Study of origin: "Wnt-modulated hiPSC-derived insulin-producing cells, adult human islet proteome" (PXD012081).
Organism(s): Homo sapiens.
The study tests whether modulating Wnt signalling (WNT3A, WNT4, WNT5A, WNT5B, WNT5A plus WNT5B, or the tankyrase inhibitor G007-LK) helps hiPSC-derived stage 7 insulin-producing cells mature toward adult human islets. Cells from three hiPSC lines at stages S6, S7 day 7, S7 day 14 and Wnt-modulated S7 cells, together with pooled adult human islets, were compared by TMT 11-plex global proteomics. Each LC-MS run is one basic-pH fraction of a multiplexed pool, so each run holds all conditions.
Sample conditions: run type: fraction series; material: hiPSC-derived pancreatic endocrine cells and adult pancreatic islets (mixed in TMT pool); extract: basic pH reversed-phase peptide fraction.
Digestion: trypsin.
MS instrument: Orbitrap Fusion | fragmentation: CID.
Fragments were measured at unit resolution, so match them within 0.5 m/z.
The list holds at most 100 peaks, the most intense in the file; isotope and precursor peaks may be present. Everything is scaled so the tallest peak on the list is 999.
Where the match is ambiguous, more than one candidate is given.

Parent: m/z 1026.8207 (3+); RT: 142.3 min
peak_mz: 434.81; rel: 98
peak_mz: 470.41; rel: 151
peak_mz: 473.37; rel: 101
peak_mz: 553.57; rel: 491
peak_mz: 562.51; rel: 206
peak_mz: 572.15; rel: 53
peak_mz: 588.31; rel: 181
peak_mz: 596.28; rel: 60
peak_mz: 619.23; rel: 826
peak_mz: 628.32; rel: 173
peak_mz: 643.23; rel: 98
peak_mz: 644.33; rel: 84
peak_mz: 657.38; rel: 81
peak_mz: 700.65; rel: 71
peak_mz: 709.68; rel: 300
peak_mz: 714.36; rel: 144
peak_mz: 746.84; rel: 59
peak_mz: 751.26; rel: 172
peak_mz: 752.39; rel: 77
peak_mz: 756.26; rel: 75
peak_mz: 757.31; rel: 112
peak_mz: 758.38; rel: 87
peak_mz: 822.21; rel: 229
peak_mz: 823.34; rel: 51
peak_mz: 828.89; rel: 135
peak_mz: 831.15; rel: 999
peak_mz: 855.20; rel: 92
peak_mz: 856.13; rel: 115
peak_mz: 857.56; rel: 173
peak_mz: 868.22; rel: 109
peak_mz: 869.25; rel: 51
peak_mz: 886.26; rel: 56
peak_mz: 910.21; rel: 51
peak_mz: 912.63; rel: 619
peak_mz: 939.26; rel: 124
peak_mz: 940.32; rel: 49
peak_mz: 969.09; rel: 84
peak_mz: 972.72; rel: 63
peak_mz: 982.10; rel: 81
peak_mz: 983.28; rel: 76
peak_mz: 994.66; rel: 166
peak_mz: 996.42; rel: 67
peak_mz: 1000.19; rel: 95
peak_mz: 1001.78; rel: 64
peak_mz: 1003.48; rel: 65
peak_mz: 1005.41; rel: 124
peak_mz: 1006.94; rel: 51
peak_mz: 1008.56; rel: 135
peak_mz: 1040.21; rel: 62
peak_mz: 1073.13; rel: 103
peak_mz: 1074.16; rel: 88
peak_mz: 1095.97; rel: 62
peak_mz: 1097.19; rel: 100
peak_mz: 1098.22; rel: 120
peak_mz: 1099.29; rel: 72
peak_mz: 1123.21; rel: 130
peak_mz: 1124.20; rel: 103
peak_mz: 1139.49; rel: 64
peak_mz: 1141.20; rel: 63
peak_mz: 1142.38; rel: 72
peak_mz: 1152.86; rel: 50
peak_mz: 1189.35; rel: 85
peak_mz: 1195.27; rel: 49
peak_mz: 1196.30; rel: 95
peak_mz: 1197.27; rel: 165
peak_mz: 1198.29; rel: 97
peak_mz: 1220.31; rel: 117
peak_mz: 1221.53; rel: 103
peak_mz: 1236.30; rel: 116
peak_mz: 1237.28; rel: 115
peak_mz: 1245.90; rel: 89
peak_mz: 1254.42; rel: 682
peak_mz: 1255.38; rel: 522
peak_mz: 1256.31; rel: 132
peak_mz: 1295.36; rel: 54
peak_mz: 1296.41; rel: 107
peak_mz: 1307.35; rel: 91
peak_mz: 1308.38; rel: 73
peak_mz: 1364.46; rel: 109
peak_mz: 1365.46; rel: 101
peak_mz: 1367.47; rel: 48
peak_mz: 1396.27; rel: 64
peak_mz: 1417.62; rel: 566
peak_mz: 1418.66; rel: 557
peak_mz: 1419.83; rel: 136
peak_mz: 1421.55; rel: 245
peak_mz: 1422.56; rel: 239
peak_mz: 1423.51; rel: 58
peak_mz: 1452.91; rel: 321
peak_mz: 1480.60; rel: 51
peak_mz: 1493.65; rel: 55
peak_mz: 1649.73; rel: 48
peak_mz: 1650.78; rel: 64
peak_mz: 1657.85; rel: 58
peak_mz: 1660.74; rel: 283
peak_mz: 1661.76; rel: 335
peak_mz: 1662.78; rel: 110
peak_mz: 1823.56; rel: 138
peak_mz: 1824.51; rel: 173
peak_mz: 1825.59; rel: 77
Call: no peptide assigned
Observed mass: 3077.440 Da